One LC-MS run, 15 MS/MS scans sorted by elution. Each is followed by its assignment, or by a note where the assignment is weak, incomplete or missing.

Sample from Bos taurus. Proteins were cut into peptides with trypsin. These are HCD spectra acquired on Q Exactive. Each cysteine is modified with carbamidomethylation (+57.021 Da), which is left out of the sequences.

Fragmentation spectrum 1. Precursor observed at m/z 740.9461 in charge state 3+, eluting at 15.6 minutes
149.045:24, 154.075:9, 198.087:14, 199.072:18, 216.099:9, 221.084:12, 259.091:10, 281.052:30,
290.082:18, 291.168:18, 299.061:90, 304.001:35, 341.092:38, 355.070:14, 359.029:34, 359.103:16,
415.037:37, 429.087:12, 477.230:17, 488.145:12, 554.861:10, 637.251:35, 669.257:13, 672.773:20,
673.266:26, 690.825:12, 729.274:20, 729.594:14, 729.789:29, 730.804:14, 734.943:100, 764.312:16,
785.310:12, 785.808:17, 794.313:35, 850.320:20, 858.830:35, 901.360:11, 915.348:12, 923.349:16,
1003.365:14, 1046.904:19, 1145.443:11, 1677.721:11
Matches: {"QSCEEENAGAEDHDGDGEGSK": "confident"}
Molecular formula: C83H125N27O43S; Monoisotopic mass: 2219.8145 Da; Backbone bonds with an ion: 13 of 20; Protein: CD276 antigen (CD276, F1N2H6); Organism: Bos taurus; Precursor neutral mass: 2219.816 Da; Stretches of unproven order: G9-A10, E11-D12, D14-D16, G17-E18, G19-K21
Ions assigned:
mz,ion
291.17,y3
477.23,y5
764.31,y8
901.36,y9
1145.44,y11
637.25,y13++
672.77,y14++
729.79,y15++
794.31,y16++
858.83,y17++
923.35,y18++
1003.37,y19++
1046.90,y20++
216.10,b2
729.27,b13++
785.31,y16-H2O++
785.81,y16-NH3++
850.32,y17-NH3++
198.09,b2-H2O
199.07,b2-NH3
359.10,b3-NH3
488.15,b4-NH3
734.94,precursor-H2O+++
259.09,int(EE)
290.08,int(CE)

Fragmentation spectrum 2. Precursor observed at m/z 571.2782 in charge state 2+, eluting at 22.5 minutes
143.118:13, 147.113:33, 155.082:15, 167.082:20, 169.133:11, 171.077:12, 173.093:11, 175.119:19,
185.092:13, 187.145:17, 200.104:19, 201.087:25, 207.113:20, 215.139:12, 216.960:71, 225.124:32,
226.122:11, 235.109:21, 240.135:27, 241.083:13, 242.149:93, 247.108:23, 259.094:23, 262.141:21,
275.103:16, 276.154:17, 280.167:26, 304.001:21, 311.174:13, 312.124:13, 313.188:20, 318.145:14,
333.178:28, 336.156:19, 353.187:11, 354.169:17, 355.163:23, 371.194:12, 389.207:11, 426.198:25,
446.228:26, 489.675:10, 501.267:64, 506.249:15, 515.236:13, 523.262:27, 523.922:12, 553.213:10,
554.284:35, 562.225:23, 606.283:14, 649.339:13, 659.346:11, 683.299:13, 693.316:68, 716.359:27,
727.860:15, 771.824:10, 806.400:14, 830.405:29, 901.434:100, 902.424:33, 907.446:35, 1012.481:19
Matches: {"YATISSSEQR": "confident"}
Molecular formula: C47H76N14O19; Monoisotopic mass: 1140.5411 Da; Backbone bonds with an ion: 5 of 9; Protein: Elongation factor for RNA polymerase II (ELL, A0A3Q1MR59); Organism: Bos taurus; Precursor neutral mass: 1140.542 Da; Stretches of unproven order: Y1-A2, S6-Q9
Ions assigned:
mz,ion
175.12,y1
606.28,y5
693.32,y6
806.40,y7
907.45,y8
235.11,b2
336.16,b3
318.15,b3-H2O
207.11,a2

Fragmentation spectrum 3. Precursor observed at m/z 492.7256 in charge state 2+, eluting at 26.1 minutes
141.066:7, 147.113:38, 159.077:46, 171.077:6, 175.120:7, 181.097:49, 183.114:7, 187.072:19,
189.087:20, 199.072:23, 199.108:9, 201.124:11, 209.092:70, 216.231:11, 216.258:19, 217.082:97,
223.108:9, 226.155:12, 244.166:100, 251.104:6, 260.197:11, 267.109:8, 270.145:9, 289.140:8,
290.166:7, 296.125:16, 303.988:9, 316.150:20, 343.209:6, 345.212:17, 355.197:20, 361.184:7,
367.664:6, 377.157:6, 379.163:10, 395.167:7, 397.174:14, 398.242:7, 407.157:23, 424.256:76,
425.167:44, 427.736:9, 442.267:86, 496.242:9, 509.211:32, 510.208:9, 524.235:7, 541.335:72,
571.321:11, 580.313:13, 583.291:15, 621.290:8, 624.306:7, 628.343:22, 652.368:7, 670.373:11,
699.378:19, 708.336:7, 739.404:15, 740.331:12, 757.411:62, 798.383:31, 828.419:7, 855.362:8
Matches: {"DASQCYIK": "fairly confident"}
Molecular formula: C41H65N11O15S; Monoisotopic mass: 983.4382 Da; Backbone bonds with an ion: 4 of 7; Protein: Thioredoxin reductase 2, mitochondrial (TXNRD2, Q9N2I8); Organism: Bos taurus; Precursor neutral mass: 983.437 Da; Stretches of unproven order: D1-A2, S3-Q4, C5-Y6
Ions assigned:
mz,ion
147.11,y1
260.20,y2
583.29,y4
798.38,y6
187.07,b2
159.08,a2
Likely also present: EPSEVPTPK/2 at m/z 492.25, with y2 244.17, y3 345.21, y4 442.27, y5 541.34, y7 757.41

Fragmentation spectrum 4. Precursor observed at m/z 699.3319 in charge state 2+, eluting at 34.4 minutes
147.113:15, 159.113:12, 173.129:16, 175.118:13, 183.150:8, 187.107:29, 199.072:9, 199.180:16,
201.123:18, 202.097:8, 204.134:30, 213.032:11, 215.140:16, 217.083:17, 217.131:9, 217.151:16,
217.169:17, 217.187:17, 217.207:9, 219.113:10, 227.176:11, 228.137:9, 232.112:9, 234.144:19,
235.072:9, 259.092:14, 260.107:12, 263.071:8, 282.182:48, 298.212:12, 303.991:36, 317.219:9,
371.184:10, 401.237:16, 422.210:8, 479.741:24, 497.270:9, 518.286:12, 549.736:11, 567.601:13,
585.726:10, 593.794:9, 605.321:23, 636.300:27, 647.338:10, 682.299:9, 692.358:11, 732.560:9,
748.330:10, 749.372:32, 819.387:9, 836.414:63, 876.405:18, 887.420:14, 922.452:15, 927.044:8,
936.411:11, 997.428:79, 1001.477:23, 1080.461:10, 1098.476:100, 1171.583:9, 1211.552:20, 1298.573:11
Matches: {"VSITCTGSSSDVGK": "fairly confident"}
Molecular formula: C55H96N16O24S; Monoisotopic mass: 1396.6504 Da; Backbone bonds with an ion: 6 of 13; Protein: Ig-like domain-containing protein (A6H7J7); Organism: Bos taurus; Precursor neutral mass: 1396.649 Da; Stretches of unproven order: C5-V12
Ions assigned:
mz,ion
147.11,y1
204.13,y2
997.43,y10
1098.48,y11
549.74,y11++
1211.55,y12
1298.57,y13
187.11,b2
401.24,b4
819.39,y9-H2O
1080.46,y11-H2O
282.18,b3-H2O
159.11,a2

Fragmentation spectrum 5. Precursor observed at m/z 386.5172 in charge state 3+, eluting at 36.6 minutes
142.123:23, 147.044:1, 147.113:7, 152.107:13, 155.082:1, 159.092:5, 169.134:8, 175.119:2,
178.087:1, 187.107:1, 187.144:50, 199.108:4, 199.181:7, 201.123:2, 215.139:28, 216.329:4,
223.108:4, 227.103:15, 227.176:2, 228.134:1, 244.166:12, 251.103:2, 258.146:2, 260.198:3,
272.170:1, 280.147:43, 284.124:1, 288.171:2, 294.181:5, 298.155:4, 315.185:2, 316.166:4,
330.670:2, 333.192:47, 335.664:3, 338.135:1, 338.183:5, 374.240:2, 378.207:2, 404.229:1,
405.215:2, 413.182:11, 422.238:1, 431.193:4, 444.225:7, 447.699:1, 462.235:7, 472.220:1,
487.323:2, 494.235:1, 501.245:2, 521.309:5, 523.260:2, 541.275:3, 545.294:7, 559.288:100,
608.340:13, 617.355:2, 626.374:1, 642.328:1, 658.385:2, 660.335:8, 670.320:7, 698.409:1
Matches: {"DLHQYYYR": "fairly confident"}
Molecular formula: C54H72N14O15; Monoisotopic mass: 1156.5302 Da; Backbone bonds with an ion: 4 of 7; Protein: N-sulfoglucosamine sulfohydrolase (SGSH, E1BFX4); Organism: Bos taurus; Precursor neutral mass: 1156.530 Da; Stretches of unproven order: D1-Q4
Ions assigned:
mz,ion
175.12,y1
338.18,y2
501.25,y3
494.24,b4
201.12,a2

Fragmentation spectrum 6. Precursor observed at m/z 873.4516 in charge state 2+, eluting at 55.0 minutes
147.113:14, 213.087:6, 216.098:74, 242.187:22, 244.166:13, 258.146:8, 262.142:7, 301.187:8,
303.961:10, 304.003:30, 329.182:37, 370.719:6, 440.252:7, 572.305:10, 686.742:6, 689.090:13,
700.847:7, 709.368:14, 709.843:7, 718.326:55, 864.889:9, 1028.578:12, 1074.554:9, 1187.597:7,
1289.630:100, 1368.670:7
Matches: {"TNLKPEVFVPSEEEK": "fairly confident"}
Molecular formula: C78H124N18O27; Monoisotopic mass: 1744.8883 Da; Backbone bonds with an ion: 5 of 14; Protein: Biorientation of chromosomes in cell division 1 like 1 (BOD1L1, A0AAA9T5M5); Organism: Bos taurus; Precursor neutral mass: 1744.889 Da; Stretches of unproven order: T1-N2, P5-V9, P10-E14
Ions assigned:
mz,ion
147.11,y1
718.33,y6
1289.63,y11
709.37,y12++
216.10,b2
329.18,b3
1028.58,b9
258.15,y2-H2O
700.85,y12-NH3++
440.25,b4-NH3
301.19,a3
242.19,int(LK)
572.31,int(PEVFV)

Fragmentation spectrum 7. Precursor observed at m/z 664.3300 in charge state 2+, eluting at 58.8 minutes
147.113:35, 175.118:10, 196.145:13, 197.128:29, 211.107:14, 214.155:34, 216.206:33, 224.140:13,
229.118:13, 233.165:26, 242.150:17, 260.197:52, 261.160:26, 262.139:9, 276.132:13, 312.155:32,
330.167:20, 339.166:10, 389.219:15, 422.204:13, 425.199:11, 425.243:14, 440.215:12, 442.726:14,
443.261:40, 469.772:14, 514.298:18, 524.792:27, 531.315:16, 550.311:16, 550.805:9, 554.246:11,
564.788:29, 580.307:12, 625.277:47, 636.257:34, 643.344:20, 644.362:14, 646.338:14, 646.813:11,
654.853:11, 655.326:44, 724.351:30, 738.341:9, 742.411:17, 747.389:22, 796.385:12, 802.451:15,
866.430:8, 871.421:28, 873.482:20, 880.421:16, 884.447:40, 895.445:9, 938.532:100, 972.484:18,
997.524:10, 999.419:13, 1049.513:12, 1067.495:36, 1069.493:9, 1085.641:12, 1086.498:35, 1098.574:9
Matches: {"QLNTFVAEYDK": "confident"}
Molecular formula: C60H90N14O20; Monoisotopic mass: 1326.6456 Da; Backbone bonds with an ion: 8 of 10; Protein: Nesprin-2 (SYNE2, F1MF78); Organism: Bos taurus; Precursor neutral mass: 1326.645 Da; Stretches of unproven order: Q1-L2, N3-T4
Ions assigned:
mz,ion
147.11,y1
262.14,y2
425.20,y3
554.25,y4
625.28,y5
724.35,y6
871.42,y7
1086.50,y9
242.15,b2
1069.49,y9-NH3
224.14,b2-H2O
339.17,b3-NH3
440.22,b4-NH3
214.16,a2
655.33,precursor-H2O++
Likely also present: IFQPVVEAPGAAK/2 at m/z 663.88, with b2 261.16, b3 389.22, y5 443.26, y6 514.30, y7 643.34, y8 742.41, y10 938.53

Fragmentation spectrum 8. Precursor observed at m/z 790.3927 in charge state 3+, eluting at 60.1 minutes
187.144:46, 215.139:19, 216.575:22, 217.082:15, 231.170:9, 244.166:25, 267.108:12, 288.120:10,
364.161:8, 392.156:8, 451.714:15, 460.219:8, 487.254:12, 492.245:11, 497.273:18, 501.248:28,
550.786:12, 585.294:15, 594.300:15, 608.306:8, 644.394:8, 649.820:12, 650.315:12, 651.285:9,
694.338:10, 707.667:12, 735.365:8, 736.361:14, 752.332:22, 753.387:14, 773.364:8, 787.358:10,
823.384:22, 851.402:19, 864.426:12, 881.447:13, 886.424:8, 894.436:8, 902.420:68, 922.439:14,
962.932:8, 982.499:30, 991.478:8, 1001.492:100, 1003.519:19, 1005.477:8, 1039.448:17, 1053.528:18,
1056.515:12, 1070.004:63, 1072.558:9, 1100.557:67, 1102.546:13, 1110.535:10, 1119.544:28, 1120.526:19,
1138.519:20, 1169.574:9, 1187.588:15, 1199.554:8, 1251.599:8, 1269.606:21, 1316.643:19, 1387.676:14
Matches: {"TIETRDGEVVSEATQQQHEVL": "confident"}
Molecular formula: C98H161N29O39; Monoisotopic mass: 2368.1506 Da; Backbone bonds with an ion: 13 of 20; Protein: Desmin (DES, O62654); Organism: Bos taurus; Precursor neutral mass: 2368.156 Da; Stretches of unproven order: T1-I2, E3-E8
Ions assigned:
mz,ion
231.17,y2
497.27,y4
753.39,y6
881.45,y7
982.50,y8
1053.53,y9
1269.61,y11
215.14,b2
902.42,b8
451.71,b8++
1001.49,b9
501.25,b9++
1100.56,b10
550.79,b10++
1187.59,b11
594.30,b11++
1316.64,b12
1387.68,b13
694.34,b13++
1005.48,b18++
1070.00,b19++
1119.54,b20++
608.31,y5-NH3
736.36,y6-NH3
864.43,y7-NH3
1251.60,y11-H2O
492.25,b9-H2O++
1169.57,b11-H2O
585.29,b11-H2O++
649.82,b12-H2O++
650.32,b12-NH3++
1110.54,b20-H2O++
187.14,a2
1072.56,a10
217.08,int(SE)
267.11,int(HE)
288.12,int(SEA)

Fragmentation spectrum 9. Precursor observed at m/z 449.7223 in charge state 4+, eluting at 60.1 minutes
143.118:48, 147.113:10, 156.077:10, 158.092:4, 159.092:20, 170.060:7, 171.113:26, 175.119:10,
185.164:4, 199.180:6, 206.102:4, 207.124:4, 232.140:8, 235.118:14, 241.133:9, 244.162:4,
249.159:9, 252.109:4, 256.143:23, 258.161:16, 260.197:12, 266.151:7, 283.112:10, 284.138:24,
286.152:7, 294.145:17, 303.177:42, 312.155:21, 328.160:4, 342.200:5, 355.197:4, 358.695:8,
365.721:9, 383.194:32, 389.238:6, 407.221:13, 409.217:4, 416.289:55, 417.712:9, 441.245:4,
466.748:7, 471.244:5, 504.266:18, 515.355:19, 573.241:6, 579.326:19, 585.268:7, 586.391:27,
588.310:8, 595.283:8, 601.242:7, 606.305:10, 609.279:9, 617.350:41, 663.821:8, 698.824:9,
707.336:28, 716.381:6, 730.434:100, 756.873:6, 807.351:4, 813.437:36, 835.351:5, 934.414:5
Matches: {"PWVSDFNHPHYLAGR": "fairly confident"}
Molecular formula: C84H114N24O21; Monoisotopic mass: 1794.8590 Da; Backbone bonds with an ion: 10 of 14; Precursor neutral mass: 1794.860 Da; Stretches of unproven order: P1-W2, F6-H8, Y11-L12
Ions assigned:
mz,ion
175.12,y1
232.14,y2
303.18,y3
579.33,y5
716.38,y6
358.70,y6++
813.44,y7
407.22,y7++
606.31,y10++
663.82,y11++
707.34,y12++
756.87,y13++
284.14,b2
585.27,b5
609.28,b10++
158.09,y1-NH3
286.15,y3-NH3
698.82,y12-NH3++
256.14,a2
159.09,imm(W)

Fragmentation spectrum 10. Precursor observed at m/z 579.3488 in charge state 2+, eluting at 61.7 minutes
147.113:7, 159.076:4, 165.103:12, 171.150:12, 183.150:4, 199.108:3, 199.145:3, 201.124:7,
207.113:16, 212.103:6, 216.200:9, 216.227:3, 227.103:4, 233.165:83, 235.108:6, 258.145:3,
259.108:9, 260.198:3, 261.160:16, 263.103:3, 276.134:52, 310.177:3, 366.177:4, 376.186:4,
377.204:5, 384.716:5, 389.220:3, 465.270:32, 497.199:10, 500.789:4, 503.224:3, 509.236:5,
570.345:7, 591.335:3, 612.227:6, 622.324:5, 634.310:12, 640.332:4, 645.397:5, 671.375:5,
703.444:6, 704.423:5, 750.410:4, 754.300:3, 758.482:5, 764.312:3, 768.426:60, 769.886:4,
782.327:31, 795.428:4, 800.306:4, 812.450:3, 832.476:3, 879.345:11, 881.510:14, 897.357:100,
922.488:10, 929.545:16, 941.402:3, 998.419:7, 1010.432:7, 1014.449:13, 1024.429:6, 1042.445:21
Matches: {"QSALLINGTLK": "tentative"}
Precursor neutral mass: 1156.683 Da
Ions assigned:
mz,ion
147.11,y1
260.20,y2
645.40,y6
758.48,y7
258.15,y5-NH3++
570.35,precursor-H2O++
Likely also present: FQIPPNAELK/2 at m/z 578.82, with b2 276.13, b3 389.22, y6 671.38, y7 768.43, y8 881.51

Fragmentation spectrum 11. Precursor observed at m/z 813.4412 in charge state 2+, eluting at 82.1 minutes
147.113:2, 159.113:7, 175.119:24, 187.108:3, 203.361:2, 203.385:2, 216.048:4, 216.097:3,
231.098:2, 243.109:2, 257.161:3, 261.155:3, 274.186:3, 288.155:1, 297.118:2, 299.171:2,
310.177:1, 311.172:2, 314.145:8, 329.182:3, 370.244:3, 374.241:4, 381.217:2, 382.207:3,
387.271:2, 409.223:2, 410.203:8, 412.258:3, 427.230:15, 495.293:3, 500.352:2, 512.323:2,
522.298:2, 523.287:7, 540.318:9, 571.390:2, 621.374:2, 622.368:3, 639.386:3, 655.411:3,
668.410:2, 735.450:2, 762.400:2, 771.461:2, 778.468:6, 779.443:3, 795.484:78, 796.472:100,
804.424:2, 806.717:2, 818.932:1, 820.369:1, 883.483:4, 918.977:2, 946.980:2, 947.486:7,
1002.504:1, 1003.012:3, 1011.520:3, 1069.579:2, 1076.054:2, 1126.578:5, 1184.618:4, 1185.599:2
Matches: {"QSLIDWNNPAIINK": "fairly confident"}
Molecular formula: C73H116N20O22; Monoisotopic mass: 1624.8573 Da; Backbone bonds with an ion: 7 of 13; Protein: Proteasome adapter and scaffold protein ECM29 (ECPAS, A0A3Q1MHX1); Organism: Bos taurus; Precursor neutral mass: 1624.868 Da; Stretches of unproven order: Q1-S2, I4-D5, W6-N8, P9-I11
Ions assigned:
mz,ion
147.11,y1
261.16,y2
374.24,y3
655.41,y6
1069.58,y9
216.10,b2
329.18,b3
311.17,b3-H2O
804.42,precursor-H2O++

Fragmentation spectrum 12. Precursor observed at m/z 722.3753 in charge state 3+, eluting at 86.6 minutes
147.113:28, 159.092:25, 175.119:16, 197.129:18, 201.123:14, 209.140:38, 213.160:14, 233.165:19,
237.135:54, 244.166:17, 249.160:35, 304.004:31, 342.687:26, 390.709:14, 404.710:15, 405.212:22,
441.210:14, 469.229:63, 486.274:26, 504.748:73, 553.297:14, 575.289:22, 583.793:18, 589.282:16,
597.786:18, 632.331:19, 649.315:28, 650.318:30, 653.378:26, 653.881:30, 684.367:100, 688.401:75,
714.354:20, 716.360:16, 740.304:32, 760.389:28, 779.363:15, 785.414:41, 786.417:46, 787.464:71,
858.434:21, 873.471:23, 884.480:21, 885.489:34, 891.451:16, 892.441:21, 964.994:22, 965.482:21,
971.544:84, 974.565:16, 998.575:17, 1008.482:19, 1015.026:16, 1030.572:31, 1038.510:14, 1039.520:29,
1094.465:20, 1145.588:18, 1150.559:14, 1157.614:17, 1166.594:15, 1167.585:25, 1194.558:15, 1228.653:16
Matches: {"HVTLYGHEAWPEELAALTK": "fairly confident"}
Molecular formula: C100H149N25O29; Monoisotopic mass: 2164.0953 Da; Backbone bonds with an ion: 6 of 18; Protein: NBAS subunit of NRZ tethering complex (NBAS, A0A3Q1MF39); Organism: Bos taurus; Precursor neutral mass: 2164.104 Da; Stretches of unproven order: H1-V2, T3-H7, P11-T18
Ions assigned:
mz,ion
147.11,y1
971.54,y9
486.27,y9++
1157.61,y10
1228.65,y11
964.99,y17++
237.14,b2
404.71,b7++
469.23,b8++
1008.48,b9
504.75,b9++
1194.56,b10
597.79,b10++
209.14,a2
716.36,precursor-H2O+++
159.09,imm(W)
Likely also present: AGDGDGWVSLAELR/2 at m/z 723.36, with y1 175.12, y6 688.40, y7 787.46, y9 1030.57, y10 1145.59

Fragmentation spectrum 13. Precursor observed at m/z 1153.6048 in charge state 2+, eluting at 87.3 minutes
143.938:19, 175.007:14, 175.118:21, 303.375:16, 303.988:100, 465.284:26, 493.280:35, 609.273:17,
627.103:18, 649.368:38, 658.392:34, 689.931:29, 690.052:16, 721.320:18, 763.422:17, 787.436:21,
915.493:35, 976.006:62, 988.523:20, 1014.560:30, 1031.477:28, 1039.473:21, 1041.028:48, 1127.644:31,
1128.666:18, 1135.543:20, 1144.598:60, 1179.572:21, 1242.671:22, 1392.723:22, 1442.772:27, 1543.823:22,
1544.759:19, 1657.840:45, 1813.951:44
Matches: {"LIEHGVNTAEDLVQEGELAIR": "confident"}
Molecular formula: C99H164N28O35; Monoisotopic mass: 2305.1914 Da; Backbone bonds with an ion: 12 of 20; Protein: Cytokine receptor-like factor 3 (CRLF3, E1BCF2); Organism: Bos taurus; Precursor neutral mass: 2305.195 Da; Stretches of unproven order: L1-E3, G5-V6, A9-E10, G16-I20
Ions assigned:
mz,ion
175.12,y1
658.39,y6
787.44,y7
915.49,y8
1014.56,y9
1127.64,y10
1242.67,y11
1442.77,y13
1543.82,y14
1657.84,y15
1813.95,y17
976.01,y18++
493.28,b4
649.37,b6
763.42,b7
1179.57,b11
465.28,a4
1144.60,precursor-H2O++

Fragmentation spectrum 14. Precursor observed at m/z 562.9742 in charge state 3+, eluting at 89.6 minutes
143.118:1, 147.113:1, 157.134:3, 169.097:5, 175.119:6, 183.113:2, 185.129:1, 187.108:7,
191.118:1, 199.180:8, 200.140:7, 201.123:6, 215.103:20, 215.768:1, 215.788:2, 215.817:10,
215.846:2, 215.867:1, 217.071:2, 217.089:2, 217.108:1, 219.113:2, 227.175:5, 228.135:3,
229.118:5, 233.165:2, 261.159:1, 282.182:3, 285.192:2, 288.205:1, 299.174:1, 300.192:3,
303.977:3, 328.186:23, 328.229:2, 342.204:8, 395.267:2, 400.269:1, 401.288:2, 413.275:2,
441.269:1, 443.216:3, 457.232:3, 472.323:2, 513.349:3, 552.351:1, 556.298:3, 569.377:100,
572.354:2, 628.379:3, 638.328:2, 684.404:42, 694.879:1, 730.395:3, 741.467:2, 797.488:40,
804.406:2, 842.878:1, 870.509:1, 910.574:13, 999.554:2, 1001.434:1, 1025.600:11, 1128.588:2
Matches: {"NLALFEEELDIRPK": "fairly confident"}
Molecular formula: C76H123N19O24; Monoisotopic mass: 1685.8988 Da; Backbone bonds with an ion: 11 of 13; Protein: Solute carrier family 12 member 4 (SLC12A4, E1BCI8); Organism: Bos taurus; Precursor neutral mass: 1685.901 Da; Stretches of unproven order: N1-L2, R12-P13
Ions assigned:
mz,ion
147.11,y1
400.27,y3
513.35,y4
628.38,y5
741.47,y6
870.51,y7
999.55,y8
1128.59,y9
638.33,y10++
694.88,y11++
730.40,y12++
228.14,b2
299.17,b3
200.14,a2
Likely also present: VDILDPALLR/2 at m/z 562.84, with y1 175.12, b2 215.10, y2 288.21, b3 328.19, y3 401.29, b4 441.27, y4 472.32, b5 556.30, y5 569.38, y6 684.40, y7 797.49, y8 910.57, y9 1025.60

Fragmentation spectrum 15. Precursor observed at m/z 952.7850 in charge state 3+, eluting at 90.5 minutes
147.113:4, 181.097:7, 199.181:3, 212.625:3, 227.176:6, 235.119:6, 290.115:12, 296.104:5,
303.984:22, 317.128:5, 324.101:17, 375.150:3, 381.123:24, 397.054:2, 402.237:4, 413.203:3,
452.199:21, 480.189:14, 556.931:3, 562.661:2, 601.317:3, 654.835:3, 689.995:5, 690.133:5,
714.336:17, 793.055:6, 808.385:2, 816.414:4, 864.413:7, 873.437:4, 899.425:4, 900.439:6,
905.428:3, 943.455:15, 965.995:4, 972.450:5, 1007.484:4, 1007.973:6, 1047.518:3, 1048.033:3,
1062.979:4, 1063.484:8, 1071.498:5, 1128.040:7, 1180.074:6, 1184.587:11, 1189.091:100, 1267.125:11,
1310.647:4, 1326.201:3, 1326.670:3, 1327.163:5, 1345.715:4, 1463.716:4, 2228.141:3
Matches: {"YCGVPGEYWLGNDRISQLTNMGPTK": "fairly confident"}
Molecular formula: C125H190N34O39S2; Monoisotopic mass: 2855.3371 Da; Backbone bonds with an ion: 9 of 24; Protein: Fibrinogen beta chain (FGB, P02676); Organism: Bos taurus; Precursor neutral mass: 2855.333 Da; Stretches of unproven order: Y1-C2, P5-E7, W9-L10, G11-D13, R14-M21, G22-T24
Ions assigned:
mz,ion
147.11,y1
402.24,y4
1345.72,y12
816.41,y15++
966.00,y17++
1047.52,y18++
1189.09,y21++
1267.13,y23++
324.10,b2
381.12,b3
480.19,b4
1180.07,y21-H2O++
296.10,a2
452.20,a4
317.13,int(CGV)